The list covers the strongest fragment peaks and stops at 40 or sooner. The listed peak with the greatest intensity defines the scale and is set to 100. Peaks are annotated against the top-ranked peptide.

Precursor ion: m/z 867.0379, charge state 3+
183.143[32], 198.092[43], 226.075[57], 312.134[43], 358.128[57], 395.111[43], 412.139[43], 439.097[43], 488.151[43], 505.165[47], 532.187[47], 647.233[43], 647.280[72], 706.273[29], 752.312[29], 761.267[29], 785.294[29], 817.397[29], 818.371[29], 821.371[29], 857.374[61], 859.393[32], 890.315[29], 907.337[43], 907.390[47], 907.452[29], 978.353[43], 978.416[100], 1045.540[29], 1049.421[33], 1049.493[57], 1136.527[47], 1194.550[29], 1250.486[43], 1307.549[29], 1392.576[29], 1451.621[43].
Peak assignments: y6 706.27; y9 978.42; y10 1049.42; y13 1250.49; y14 1307.55; b6 647.23; b8 857.37; y8-17 890.32
Proposed sequence: AM[Oxidation]NQDAPIYQGSGGGSAASNDDEEAK, probability 0.60
Neutral mass: 2598.092 Da

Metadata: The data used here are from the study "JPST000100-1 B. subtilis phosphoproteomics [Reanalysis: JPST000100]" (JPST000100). Derived from Bacillus subtilis. The protease here was trypsin. The instrument in this experiment was TripleTOF 5600.